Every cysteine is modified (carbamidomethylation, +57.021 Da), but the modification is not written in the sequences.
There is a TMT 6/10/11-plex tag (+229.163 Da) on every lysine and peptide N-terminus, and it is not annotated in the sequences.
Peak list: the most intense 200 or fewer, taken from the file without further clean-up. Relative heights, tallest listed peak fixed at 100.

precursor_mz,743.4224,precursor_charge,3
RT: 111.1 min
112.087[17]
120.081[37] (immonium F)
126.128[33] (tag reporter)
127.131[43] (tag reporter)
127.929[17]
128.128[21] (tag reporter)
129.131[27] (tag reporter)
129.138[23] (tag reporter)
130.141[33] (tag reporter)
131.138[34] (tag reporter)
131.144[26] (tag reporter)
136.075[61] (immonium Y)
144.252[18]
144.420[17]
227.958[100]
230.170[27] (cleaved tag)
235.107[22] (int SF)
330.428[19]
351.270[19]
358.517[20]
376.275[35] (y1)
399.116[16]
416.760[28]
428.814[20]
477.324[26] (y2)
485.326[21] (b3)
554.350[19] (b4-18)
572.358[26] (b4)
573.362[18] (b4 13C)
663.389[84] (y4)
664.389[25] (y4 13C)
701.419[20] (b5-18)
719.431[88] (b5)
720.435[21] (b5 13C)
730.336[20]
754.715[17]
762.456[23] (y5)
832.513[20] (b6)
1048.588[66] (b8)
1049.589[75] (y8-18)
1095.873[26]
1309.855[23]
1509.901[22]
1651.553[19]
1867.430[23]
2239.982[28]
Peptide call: AALSFLTDIYAAVGETK
Assignment confidence: near certain, 99%
Competing matches: nothing close
Error: -2.3 ppm; Matched intensity: 67%; Cleavages seen: 9 of 16; Protein match: UDP-glucose:glycoprotein glucosyltransferase (Uggt, Q09332); Residues: 553-569; Species: Drosophila melanogaster; Measured neutral mass: 2227.245 Da; Order not shown by the fragments: A1-L3, T7-D8, I9-A12, G14-E15

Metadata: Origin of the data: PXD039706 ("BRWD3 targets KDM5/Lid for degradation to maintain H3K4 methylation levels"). Sample source (organism): Drosophila melanogaster. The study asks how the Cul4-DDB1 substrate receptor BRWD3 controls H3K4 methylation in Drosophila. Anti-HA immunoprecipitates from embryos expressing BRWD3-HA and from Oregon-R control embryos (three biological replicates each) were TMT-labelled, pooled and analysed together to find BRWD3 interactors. Sample conditions: material: embryos; time: 18-24 h after egg laying; extract: anti-HA immunoprecipitation; mixed conditions: BRWD3-HA IP and Oregon-R control IP, 3 replicates each. The peptides come from proteins digested with trypsin. The mass spectrometer used was Orbitrap Fusion, with HCD as the fragmentation method.